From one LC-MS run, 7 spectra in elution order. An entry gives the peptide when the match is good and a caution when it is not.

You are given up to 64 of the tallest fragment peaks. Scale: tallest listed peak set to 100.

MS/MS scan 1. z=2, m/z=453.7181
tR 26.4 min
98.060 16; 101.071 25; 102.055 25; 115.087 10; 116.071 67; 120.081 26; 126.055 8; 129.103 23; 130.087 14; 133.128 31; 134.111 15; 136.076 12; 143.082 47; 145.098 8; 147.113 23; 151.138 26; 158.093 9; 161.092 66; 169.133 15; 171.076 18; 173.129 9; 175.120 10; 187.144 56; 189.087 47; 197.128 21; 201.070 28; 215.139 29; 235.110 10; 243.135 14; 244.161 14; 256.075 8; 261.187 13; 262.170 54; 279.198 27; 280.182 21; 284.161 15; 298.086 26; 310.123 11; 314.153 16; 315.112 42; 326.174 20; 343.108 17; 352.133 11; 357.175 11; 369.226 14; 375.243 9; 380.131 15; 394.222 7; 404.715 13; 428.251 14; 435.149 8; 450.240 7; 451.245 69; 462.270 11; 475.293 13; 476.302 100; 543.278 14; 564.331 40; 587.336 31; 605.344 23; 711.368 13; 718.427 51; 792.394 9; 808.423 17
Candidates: {"NC[+125.0477]LGDQK[+4.0251]": "90%"}
Annotation:
98.060 16 (none); 101.071 25 (Q immonium); 102.055 25 (none); 115.087 10 (none); 116.071 67 (none); 120.081 26 (none); 126.055 8 (none); 129.103 23 (none); 130.087 14 (none); 133.128 31 (y1-H2O); 134.111 15 (y1-NH3); 136.076 12 (none); 143.082 47 (none); 145.098 8 (none); 147.113 23 (none); 151.138 26 (y1); 158.093 9 (none); 161.092 66 (none); 169.133 15 (none); 171.076 18 (none); 173.129 9 (none); 175.120 10 (none); 187.144 56 (none); 189.087 47 (none); 197.128 21 (none); 201.070 28 (none); 215.139 29 (none); 235.110 10 (none); 243.135 14 (none); 244.161 14 (none); 256.075 8 (none); 261.187 13 (y2-H2O); 262.170 54 (y2-NH3); 279.198 27 (y2); 280.182 21 (none); 284.161 15 (none); 298.086 26 (none); 310.123 11 (none); 314.153 16 (none); 315.112 42 (a2); 326.174 20 (none); 343.108 17 (b2); 352.133 11 (none); 357.175 11 (none); 369.226 14 (none); 375.243 9 (none); 380.131 15 (none); 394.222 7 (y3); 404.715 13 (none); 428.251 14 (none); 435.149 8 (none); 450.240 7 (none); 451.245 69 (y4); 462.270 11 (none); 475.293 13 (none); 476.302 100 (none); 543.278 14 (none); 564.331 40 (y5); 587.336 31 (none); 605.344 23 (none); 711.368 13 (none); 718.427 51 (none); 792.394 9 (y6); 808.423 17 (none)

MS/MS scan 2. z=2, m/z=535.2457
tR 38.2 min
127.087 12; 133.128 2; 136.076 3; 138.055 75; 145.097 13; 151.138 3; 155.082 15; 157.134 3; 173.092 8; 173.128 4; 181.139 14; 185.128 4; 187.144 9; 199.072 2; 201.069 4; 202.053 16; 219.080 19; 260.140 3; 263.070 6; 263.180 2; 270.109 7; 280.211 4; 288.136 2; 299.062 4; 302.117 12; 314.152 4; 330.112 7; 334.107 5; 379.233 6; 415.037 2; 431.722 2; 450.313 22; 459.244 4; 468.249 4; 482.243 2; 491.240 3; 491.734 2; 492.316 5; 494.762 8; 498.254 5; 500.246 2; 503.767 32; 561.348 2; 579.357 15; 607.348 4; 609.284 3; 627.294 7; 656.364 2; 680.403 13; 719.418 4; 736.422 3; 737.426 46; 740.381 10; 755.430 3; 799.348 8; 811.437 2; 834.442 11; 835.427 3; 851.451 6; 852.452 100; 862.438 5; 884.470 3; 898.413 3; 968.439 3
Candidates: {"TC[+125.0477]IESMEK[+4.0251]": "75%", "something else": "25%"}
Annotation:
127.087 12 (none); 133.128 2 (y1-H2O); 136.076 3 (none); 138.055 75 (none); 145.097 13 (none); 151.138 3 (y1); 155.082 15 (none); 157.134 3 (none); 173.092 8 (none); 173.128 4 (none); 181.139 14 (none); 185.128 4 (none); 187.144 9 (none); 199.072 2 (none); 201.069 4 (none); 202.053 16 (none); 219.080 19 (none); 260.140 3 (none); 263.070 6 (none); 263.180 2 (none); 270.109 7 (none); 280.211 4 (none); 288.136 2 (none); 299.062 4 (none); 302.117 12 (a2); 314.152 4 (y5 2+); 330.112 7 (b2); 334.107 5 (none); 379.233 6 (none); 415.037 2 (none); 431.722 2 (none); 450.313 22 (none); 459.244 4 (none); 468.249 4 (none); 482.243 2 (none); 491.240 3 (none); 491.734 2 (none); 492.316 5 (none); 494.762 8 (none); 498.254 5 (y4); 500.246 2 (none); 503.767 32 (none); 561.348 2 (none); 579.357 15 (none); 607.348 4 (none); 609.284 3 (y5-H2O); 627.294 7 (y5); 656.364 2 (none); 680.403 13 (none); 719.418 4 (none); 736.422 3 (none); 737.426 46 (none); 740.381 10 (y6); 755.430 3 (none); 799.348 8 (none); 811.437 2 (none); 834.442 11 (none); 835.427 3 (none); 851.451 6 (none); 852.452 100 (none); 862.438 5 (none); 884.470 3 (none); 898.413 3 (none); 968.439 3 (y7)

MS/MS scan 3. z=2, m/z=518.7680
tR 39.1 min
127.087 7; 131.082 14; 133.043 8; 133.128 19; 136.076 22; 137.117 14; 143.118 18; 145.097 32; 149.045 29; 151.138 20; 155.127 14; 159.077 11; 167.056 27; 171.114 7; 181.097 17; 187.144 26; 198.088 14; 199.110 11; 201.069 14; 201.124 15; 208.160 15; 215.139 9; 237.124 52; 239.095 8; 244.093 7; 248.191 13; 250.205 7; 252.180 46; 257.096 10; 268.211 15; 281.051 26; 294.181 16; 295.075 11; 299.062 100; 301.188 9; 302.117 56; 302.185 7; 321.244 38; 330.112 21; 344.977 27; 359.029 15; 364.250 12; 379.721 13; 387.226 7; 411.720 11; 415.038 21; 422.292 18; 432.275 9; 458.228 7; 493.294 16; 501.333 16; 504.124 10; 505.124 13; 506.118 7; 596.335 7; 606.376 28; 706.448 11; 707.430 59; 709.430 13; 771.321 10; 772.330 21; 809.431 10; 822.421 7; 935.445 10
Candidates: {"TC[+125.0477]TLENVK[+4.0251]": "90%"}
Protein: Glutamine--fructose-6-phosphate aminotransferase [isomerizing] 2 (GFPT2, O94808); Residues: 225-232
Annotation:
127.087 7 (none); 131.082 14 (none); 133.043 8 (none); 133.128 19 (y1-H2O); 136.076 22 (none); 137.117 14 (none); 143.118 18 (none); 145.097 32 (none); 149.045 29 (none); 151.138 20 (y1); 155.127 14 (none); 159.077 11 (none); 167.056 27 (none); 171.114 7 (none); 181.097 17 (none); 187.144 26 (none); 198.088 14 (none); 199.110 11 (none); 201.069 14 (none); 201.124 15 (none); 208.160 15 (none); 215.139 9 (none); 237.124 52 (none); 239.095 8 (none); 244.093 7 (none); 248.191 13 (none); 250.205 7 (y2); 252.180 46 (none); 257.096 10 (none); 268.211 15 (none); 281.051 26 (none); 294.181 16 (none); 295.075 11 (none); 299.062 100 (none); 301.188 9 (none); 302.117 56 (a2); 302.185 7 (none); 321.244 38 (none); 330.112 21 (b2); 344.977 27 (none); 359.029 15 (none); 364.250 12 (y3); 379.721 13 (none); 387.226 7 (none); 411.720 11 (none); 415.038 21 (none); 422.292 18 (none); 432.275 9 (none); 458.228 7 (none); 493.294 16 (y4); 501.333 16 (none); 504.124 10 (none); 505.124 13 (none); 506.118 7 (none); 596.335 7 (none); 606.376 28 (y5); 706.448 11 (none); 707.430 59 (y6); 709.430 13 (none); 771.321 10 (none); 772.330 21 (none); 809.431 10 (none); 822.421 7 (none); 935.445 10 (none)

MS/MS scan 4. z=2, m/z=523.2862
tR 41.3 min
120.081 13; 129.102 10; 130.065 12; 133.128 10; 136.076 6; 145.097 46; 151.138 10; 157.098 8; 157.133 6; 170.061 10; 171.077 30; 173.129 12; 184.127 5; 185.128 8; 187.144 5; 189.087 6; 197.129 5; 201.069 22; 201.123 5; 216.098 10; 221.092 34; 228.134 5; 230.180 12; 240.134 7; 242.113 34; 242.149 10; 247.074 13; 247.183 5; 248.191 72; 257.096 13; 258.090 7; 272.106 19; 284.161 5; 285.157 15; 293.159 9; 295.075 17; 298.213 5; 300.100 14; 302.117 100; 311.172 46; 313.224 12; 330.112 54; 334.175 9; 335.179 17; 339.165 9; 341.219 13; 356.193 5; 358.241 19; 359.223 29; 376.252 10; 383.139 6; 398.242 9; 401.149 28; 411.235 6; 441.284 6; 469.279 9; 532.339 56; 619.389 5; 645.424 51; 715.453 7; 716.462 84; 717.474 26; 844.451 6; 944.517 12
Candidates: {"TC[+125.0477]ALGVQPK[+4.0251]": "90%"}
Annotation:
120.081 13 (none); 129.102 10 (int. GV-CO); 130.065 12 (none); 133.128 10 (y1-H2O); 136.076 6 (none); 145.097 46 (none); 151.138 10 (y1); 157.098 8 (int. GV); 157.133 6 (int. AL-CO); 170.061 10 (none); 171.077 30 (none); 173.129 12 (none); 184.127 5 (none); 185.128 8 (int. AL); 187.144 5 (none); 189.087 6 (none); 197.129 5 (none); 201.069 22 (none); 201.123 5 (none); 216.098 10 (none); 221.092 34 (none); 228.134 5 (int. VQ); 230.180 12 (y2-H2O); 240.134 7 (none); 242.113 34 (none); 242.149 10 (int. ALG); 247.074 13 (none); 247.183 5 (none); 248.191 72 (y2); 257.096 13 (none); 258.090 7 (none); 272.106 19 (int. C[+125.0477]A-CO); 284.161 5 (none); 285.157 15 (int. GVQ); 293.159 9 (none); 295.075 17 (none); 298.213 5 (none); 300.100 14 (int. C[+125.0477]A); 302.117 100 (a2); 311.172 46 (none); 313.224 12 (none); 330.112 54 (b2); 334.175 9 (none); 335.179 17 (none); 339.165 9 (none); 341.219 13 (int. ALGV); 356.193 5 (none); 358.241 19 (y3-H2O); 359.223 29 (y3-NH3); 376.252 10 (y3); 383.139 6 (b3-H2O); 398.242 9 (int. LGVQ); 401.149 28 (b3); 411.235 6 (none); 441.284 6 (none); 469.279 9 (none); 532.339 56 (y5); 619.389 5 (none); 645.424 51 (y6); 715.453 7 (none); 716.462 84 (y7); 717.474 26 (none); 844.451 6 (none); 944.517 12 (y8)

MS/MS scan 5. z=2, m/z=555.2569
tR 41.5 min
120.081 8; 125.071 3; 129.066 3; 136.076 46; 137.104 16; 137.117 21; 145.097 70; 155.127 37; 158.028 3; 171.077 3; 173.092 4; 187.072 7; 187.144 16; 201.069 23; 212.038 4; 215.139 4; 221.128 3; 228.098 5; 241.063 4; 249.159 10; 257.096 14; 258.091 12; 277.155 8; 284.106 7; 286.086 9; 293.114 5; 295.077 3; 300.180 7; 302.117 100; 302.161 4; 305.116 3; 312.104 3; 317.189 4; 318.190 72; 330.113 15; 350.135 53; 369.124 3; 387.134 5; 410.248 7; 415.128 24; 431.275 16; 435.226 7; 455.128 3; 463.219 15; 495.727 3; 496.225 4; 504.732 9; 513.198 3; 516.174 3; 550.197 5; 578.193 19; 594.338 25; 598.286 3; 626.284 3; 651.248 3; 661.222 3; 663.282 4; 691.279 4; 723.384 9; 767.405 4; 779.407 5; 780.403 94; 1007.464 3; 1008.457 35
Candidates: {"TC[+125.0477]GEYIYK[+8.0142]": "90%"}
Protein: Splicing factor YJU2 (YJU2, Q9BW85); Residues: 45-52
Annotation:
120.081 8 (none); 125.071 3 (none); 129.066 3 (none); 136.076 46 (Y immonium); 137.104 16 (none); 137.117 21 (y1-H2O); 145.097 70 (none); 155.127 37 (y1); 158.028 3 (none); 171.077 3 (none); 173.092 4 (none); 187.072 7 (int. GE); 187.144 16 (none); 201.069 23 (none); 212.038 4 (none); 215.139 4 (none); 221.128 3 (none); 228.098 5 (none); 241.063 4 (none); 249.159 10 (int. YI-CO); 257.096 14 (none); 258.091 12 (int. C[+125.0477]G-CO); 277.155 8 (int. YI); 284.106 7 (none); 286.086 9 (int. C[+125.0477]G); 293.114 5 (int. EY); 295.077 3 (none); 300.180 7 (y2-H2O); 302.117 100 (a2); 302.161 4 (none); 305.116 3 (none); 312.104 3 (b2-H2O); 317.189 4 (none); 318.190 72 (y2); 330.113 15 (b2); 350.135 53 (int. GEY); 369.124 3 (b3-H2O); 387.134 5 (b3); 410.248 7 (none); 415.128 24 (int. C[+125.0477]GE); 431.275 16 (y3); 435.226 7 (none); 455.128 3 (none); 463.219 15 (int. GEYI); 495.727 3 (y7-H2O 2+); 496.225 4 (y7-NH3 2+); 504.732 9 (y7 2+); 513.198 3 (none); 516.174 3 (b4); 550.197 5 (none); 578.193 19 (int. C[+125.0477]GEY); 594.338 25 (y4); 598.286 3 (none); 626.284 3 (none); 651.248 3 (none); 661.222 3 (b5-H2O); 663.282 4 (none); 691.279 4 (none); 723.384 9 (y5); 767.405 4 (none); 779.407 5 (none); 780.403 94 (y6); 1007.464 3 (none); 1008.457 35 (y7)

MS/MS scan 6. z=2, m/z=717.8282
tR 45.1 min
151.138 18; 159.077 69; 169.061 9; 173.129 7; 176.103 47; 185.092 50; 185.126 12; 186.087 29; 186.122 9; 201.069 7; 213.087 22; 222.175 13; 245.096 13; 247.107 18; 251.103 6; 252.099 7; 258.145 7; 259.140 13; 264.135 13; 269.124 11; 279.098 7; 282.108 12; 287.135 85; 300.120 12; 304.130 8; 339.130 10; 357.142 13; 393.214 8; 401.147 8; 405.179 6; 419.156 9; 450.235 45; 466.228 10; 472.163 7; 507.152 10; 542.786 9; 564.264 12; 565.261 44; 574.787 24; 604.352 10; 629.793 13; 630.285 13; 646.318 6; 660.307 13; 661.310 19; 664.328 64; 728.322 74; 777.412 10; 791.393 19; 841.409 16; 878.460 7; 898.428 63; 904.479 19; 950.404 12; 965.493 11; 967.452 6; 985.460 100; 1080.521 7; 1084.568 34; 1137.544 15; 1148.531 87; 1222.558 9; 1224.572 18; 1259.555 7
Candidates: {"TGQYSGIYDC[+125.0477]AK[+4.0251]": "90%"}
Protein: Mitochondrial adenyl nucleotide antiporter SLC25A24 (SLC25A24, Q6NUK1); Residues: 321-332
Annotation:
151.138 18 (y1); 159.077 69 (b2); 169.061 9 (none); 173.129 7 (none); 176.103 47 (none); 185.092 50 (none); 185.126 12 (none); 186.087 29 (int. GQ); 186.122 9 (none); 201.069 7 (none); 213.087 22 (none); 222.175 13 (y2); 245.096 13 (none); 247.107 18 (none); 251.103 6 (int. YS); 252.099 7 (none); 258.145 7 (int. SGI); 259.140 13 (a3); 264.135 13 (none); 269.124 11 (b3-H2O); 279.098 7 (int. YD); 282.108 12 (none); 287.135 85 (b3); 300.120 12 (none); 304.130 8 (none); 339.130 10 (none); 357.142 13 (none); 393.214 8 (none); 401.147 8 (none); 405.179 6 (none); 419.156 9 (none); 450.235 45 (y3); 466.228 10 (none); 472.163 7 (none); 507.152 10 (int. YDC[+125.0477]); 542.786 9 (none); 564.264 12 (none); 565.261 44 (y4); 574.787 24 (none); 604.352 10 (none); 629.793 13 (y10-H2O 2+); 630.285 13 (y10-NH3 2+); 646.318 6 (none); 660.307 13 (none); 661.310 19 (none); 664.328 64 (none); 728.322 74 (y5); 777.412 10 (none); 791.393 19 (none); 841.409 16 (y6); 878.460 7 (none); 898.428 63 (y7); 904.479 19 (none); 950.404 12 (none); 965.493 11 (none); 967.452 6 (y8-H2O); 985.460 100 (y8); 1080.521 7 (none); 1084.568 34 (none); 1137.544 15 (none); 1148.531 87 (y9); 1222.558 9 (none); 1224.572 18 (none); 1259.555 7 (y10-NH3)

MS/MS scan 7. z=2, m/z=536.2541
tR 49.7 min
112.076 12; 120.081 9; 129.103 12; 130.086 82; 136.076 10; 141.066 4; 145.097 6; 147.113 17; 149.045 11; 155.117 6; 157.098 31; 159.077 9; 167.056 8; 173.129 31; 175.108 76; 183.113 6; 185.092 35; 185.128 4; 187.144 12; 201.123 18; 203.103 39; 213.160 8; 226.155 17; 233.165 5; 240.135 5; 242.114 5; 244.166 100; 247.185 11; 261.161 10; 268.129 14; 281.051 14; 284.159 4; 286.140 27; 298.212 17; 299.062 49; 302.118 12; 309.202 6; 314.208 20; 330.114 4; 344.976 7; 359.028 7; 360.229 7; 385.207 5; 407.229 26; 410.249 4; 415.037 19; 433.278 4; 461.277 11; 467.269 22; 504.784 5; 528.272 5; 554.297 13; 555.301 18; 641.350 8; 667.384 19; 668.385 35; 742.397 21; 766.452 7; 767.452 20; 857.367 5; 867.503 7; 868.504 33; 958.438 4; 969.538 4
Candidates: {"TC[+125.0477]TLDDLR[+10.0083]": "70%", "something else": "30%"}
Annotation:
112.076 12 (none); 120.081 9 (none); 129.103 12 (none); 130.086 82 (none); 136.076 10 (none); 141.066 4 (none); 145.097 6 (none); 147.113 17 (none); 149.045 11 (none); 155.117 6 (none); 157.098 31 (none); 159.077 9 (none); 167.056 8 (none); 173.129 31 (none); 175.108 76 (none); 183.113 6 (none); 185.092 35 (none); 185.128 4 (y1); 187.144 12 (none); 201.123 18 (none); 203.103 39 (none); 213.160 8 (none); 226.155 17 (none); 233.165 5 (none); 240.135 5 (none); 242.114 5 (none); 244.166 100 (none); 247.185 11 (none); 261.161 10 (none); 268.129 14 (none); 281.051 14 (none); 284.159 4 (none); 286.140 27 (none); 298.212 17 (y2); 299.062 49 (none); 302.118 12 (a2); 309.202 6 (none); 314.208 20 (none); 330.114 4 (b2); 344.976 7 (none); 359.028 7 (none); 360.229 7 (none); 385.207 5 (none); 407.229 26 (none); 410.249 4 (none); 415.037 19 (none); 433.278 4 (none); 461.277 11 (none); 467.269 22 (none); 504.784 5 (none); 528.272 5 (y4); 554.297 13 (none); 555.301 18 (none); 641.350 8 (y5); 667.384 19 (none); 668.385 35 (none); 742.397 21 (y6); 766.452 7 (none); 767.452 20 (none); 857.367 5 (none); 867.503 7 (none); 868.504 33 (none); 958.438 4 (none); 969.538 4 (none)

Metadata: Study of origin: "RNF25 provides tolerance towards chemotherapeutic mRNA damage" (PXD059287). Species: Homo sapiens. Conditions of this sample: strain: HAP1; material: cells; dose: 5 µM; time: 4 hours; extract: diGly (ubiquitin remnant) peptide enrichment. The protease here was trypsin. For these measurements the instrument was Q Exactive Plus and fragmentation was done by HCD.